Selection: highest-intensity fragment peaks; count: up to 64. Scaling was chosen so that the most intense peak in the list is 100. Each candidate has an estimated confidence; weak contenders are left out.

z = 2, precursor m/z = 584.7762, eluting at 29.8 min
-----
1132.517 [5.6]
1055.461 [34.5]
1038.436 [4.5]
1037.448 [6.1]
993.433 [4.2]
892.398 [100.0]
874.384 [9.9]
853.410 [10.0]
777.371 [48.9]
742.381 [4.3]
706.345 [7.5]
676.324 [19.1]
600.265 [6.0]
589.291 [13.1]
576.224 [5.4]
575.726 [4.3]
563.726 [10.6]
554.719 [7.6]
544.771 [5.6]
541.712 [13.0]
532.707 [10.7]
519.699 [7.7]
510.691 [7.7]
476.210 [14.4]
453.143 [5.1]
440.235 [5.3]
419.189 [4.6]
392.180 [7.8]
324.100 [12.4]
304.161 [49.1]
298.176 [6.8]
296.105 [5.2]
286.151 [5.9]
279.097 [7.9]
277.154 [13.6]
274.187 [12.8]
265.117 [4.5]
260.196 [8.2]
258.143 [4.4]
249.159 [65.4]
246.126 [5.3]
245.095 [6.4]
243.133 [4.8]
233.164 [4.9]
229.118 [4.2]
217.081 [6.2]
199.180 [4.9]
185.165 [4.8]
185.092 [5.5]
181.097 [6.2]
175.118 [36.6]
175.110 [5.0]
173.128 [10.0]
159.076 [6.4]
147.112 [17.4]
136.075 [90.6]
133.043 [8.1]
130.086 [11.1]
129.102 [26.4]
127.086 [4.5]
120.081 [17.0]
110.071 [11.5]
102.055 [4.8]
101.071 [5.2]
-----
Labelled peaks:
y1: 175.118
y2: 304.161
y3: 419.189
y4: 476.210
y5: 589.291
y6: 676.324
y7: 777.371
y8: 892.398
y9: 1055.461
b2: 277.154
b3: 392.180
y2-H2O: 286.151
y8-H2O: 874.384
y9-H2O: 1037.448
y9-NH3: 1038.436
a2: 249.159
internal DT: 217.081
internal SLG: 258.143
internal YD: 279.097
imm E: 102.055
imm Y: 136.075
Plausible peptides:
1. IYDTSLGDER (99%)
Modifications: none | Share of listed intensity explained: 62% | Cleavages seen: 9 of 9 | Neutral mass: 1167.538 Da

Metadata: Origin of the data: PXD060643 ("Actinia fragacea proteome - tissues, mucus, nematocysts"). The sample comes from Actinia fragacea. Recorded for this sample: material: nematocysts; extract: SDT buffer protein extract, trypsin digest. Proteolysis was carried out with trypsin. The mass spectrometer used for acquisition was Q Exactive HF.